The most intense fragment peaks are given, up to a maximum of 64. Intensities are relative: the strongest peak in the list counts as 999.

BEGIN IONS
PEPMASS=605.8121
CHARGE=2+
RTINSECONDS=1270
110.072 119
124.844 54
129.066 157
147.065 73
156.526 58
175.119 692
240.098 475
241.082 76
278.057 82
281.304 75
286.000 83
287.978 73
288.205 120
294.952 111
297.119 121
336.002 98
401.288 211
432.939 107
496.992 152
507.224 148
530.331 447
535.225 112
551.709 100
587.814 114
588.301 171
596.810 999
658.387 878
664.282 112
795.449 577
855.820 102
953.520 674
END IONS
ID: EQGTHQELLR
Probability: 0.99
PTMs: none
Elemental formula: C50H83N17O18
Share of listed intensity explained: 75%
Protein: ATP-binding cassette sub-family B member 5 (ABCB5, Q2M3G0)
Protein positions: 1233-1242
Organism: Homo sapiens
Explained peaks: 110.072: imm(H); 175.119: y1; 240.098: b2-H2O; 241.082: b2-NH3; 288.205: y2; 297.119: b3-H2O; 401.288: y3; 530.331: y4; 535.225: b5-H2O; 596.810: prec-H2O(2+); 658.387: y5; 795.449: y6; 953.520: y8

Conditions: The sample was prepared from Homo sapiens. The proteins had been digested by trypsin. MS/MS fragmentation: HCD.